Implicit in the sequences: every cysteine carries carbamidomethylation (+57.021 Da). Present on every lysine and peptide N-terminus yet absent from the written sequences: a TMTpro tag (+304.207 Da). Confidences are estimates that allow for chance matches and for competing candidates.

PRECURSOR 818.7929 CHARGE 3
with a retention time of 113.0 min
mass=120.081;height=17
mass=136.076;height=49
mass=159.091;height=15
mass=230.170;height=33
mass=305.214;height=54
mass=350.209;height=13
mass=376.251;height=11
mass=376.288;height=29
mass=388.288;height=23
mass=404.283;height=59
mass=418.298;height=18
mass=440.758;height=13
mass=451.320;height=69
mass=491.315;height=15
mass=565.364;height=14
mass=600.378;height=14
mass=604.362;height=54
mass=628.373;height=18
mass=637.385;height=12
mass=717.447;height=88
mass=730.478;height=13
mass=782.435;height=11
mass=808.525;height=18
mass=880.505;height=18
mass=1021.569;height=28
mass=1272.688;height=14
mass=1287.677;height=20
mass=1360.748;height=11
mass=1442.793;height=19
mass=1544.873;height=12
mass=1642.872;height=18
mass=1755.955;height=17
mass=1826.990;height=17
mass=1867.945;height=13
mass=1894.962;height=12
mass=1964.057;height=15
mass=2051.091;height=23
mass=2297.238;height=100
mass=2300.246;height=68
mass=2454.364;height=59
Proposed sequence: no reliable match
Measured neutral mass: 2453.357 Da

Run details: Biological source: Mus musculus. Recorded for this sample: material: chondrocytes; extract: total protein (unenriched); fraction: 03. The protease here was trypsin. What were the spectra measured on? Orbitrap Fusion Lumos.